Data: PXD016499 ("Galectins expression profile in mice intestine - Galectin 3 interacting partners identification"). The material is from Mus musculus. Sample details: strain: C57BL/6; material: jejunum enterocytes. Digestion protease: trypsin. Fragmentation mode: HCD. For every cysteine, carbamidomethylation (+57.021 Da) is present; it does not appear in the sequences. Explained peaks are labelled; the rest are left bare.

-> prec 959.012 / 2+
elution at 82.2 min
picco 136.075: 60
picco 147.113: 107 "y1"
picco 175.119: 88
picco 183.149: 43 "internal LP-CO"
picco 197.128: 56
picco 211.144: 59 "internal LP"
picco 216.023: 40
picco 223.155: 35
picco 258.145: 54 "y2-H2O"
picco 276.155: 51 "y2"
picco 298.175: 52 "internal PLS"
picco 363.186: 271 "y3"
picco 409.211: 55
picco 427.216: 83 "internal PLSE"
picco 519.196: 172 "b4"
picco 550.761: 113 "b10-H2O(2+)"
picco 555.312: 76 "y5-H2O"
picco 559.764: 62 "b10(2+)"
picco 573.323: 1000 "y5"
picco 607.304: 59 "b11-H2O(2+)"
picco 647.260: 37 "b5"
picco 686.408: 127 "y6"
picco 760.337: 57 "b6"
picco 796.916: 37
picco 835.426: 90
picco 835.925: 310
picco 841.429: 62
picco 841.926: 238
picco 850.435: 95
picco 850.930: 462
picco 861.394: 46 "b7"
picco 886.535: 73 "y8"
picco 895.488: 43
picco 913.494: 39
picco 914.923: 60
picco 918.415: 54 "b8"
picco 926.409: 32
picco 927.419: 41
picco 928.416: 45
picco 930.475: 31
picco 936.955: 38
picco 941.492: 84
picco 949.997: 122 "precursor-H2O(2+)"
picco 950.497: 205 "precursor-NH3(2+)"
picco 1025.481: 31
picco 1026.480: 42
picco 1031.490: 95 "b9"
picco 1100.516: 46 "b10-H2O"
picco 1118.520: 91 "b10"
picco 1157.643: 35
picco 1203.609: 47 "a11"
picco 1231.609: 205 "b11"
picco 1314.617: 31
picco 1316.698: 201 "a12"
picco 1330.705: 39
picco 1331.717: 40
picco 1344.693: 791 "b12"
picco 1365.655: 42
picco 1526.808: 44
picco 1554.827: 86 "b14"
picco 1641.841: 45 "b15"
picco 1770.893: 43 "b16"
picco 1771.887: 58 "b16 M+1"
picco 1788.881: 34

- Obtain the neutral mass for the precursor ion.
  Neutral mass = 2 × (m/z − 1.00728) = 1916.009 Da.

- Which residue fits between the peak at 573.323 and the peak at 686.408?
  Taking the difference yields 113.085, in agreement with leucine or isoleucine (L/I), residue mass 113.084.

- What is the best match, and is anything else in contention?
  {"CRSDQLTGLSLLPLSEK": "99%"}

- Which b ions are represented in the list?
  b4, b5, b6, b7, b8, b9, b10, b11, b12, b14, b15 and b16.

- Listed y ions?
  y1, y2, y3, y5, y6 and y8.

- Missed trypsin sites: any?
  missed=1; after R2.

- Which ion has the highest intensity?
  The peak at m/z 573.323 is y5: the last 5 residues (PLSEK), charge 1+.